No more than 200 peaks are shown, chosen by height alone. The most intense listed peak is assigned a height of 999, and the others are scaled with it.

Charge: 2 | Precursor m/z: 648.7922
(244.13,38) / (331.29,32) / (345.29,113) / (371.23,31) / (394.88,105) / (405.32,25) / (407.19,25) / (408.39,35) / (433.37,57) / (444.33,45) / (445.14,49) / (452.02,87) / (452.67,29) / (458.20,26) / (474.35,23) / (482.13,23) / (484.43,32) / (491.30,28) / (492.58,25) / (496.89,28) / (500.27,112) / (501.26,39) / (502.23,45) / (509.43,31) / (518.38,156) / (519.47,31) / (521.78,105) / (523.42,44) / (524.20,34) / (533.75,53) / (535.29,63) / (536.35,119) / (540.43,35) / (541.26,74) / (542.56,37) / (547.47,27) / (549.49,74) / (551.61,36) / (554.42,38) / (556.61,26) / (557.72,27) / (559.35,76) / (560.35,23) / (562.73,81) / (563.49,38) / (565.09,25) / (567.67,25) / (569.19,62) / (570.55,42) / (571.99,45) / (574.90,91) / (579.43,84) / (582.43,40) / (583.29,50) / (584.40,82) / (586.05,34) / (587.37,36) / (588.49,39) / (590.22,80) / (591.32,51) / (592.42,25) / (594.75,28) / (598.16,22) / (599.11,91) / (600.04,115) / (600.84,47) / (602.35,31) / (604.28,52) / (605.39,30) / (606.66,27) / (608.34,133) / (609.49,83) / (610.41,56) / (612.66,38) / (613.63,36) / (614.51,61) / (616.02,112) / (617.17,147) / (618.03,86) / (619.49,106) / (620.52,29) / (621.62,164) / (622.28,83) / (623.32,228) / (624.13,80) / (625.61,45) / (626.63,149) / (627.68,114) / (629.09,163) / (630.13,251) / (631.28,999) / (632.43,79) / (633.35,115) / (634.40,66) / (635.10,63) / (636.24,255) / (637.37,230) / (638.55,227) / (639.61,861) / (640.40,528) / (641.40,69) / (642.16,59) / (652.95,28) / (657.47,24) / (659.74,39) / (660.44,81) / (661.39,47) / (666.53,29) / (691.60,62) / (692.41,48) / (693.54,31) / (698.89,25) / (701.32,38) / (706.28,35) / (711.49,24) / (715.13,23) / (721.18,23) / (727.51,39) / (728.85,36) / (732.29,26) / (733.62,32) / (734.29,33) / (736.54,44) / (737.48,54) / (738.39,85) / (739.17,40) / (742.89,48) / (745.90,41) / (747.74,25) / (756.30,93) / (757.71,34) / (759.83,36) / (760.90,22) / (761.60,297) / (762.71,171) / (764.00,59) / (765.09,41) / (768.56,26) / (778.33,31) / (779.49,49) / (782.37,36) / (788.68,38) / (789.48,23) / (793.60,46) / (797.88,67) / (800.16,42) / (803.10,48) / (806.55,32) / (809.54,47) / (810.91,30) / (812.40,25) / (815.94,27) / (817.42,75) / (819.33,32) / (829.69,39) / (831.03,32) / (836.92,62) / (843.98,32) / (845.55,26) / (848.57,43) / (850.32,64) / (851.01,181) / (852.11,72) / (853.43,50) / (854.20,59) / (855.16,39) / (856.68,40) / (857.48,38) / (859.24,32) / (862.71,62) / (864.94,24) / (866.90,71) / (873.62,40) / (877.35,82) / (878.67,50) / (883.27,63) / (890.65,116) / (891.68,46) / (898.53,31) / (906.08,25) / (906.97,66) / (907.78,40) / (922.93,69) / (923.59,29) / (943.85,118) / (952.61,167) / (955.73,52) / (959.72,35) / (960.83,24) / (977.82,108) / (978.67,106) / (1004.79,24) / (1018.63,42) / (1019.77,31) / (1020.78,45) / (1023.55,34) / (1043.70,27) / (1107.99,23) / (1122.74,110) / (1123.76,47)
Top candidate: N(+0.98)GM(+15.99)SETTDVAVR
Confidence in the match: very strong
Also possible: none found
Modifications: deamidation on N1 and oxidation on M3
Molecular formula: C50H85N15O23S
Calculated mass: 1295.5663 Da
Error: +2.7 ppm
Share of listed intensity explained: 17%
Backbone bonds with an ion: 8 of 11
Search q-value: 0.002
Order not fixed by the main ion series: N1-S4
Matched peaks: 345.29 y3 | 518.38 b5-H2O | 519.47 b5-H2O+i | 536.35 b5 | 639.61 precursor-H2O^2 | 660.44 y6 | 738.39 b7 | 761.60 y7 | 762.71 y7+i | 853.43 b8 | 890.65 y8 | 891.68 y8+i | 952.61 b9 | 1023.55 b10 | 1122.74 b11 | 1123.76 b11+i

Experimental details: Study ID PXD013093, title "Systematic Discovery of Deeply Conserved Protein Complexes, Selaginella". The sample comes from Selaginella moellendorffii. Native extract in Tris/NaCl/NP40 buffer; SEC or triple-column ion exchange (PolyWax, PolyWax, PolyCAT) HPLC fractionation; SP3 or ultrafiltration buffer exchange, reduction/alkylation, trypsin digest, C18 desalting; 75 min data-dependent LC-MS/MS on Orbitrap Fusion/Lumos. Sample conditions: run type: fraction series; material: green tissue; extract: native protein extract, size exclusion chromatography; fraction: SEC fraction 04. Protein digestion was performed with trypsin. The spectra were recorded on Orbitrap Fusion Lumos. Fragment tolerance: 0.5 m/z.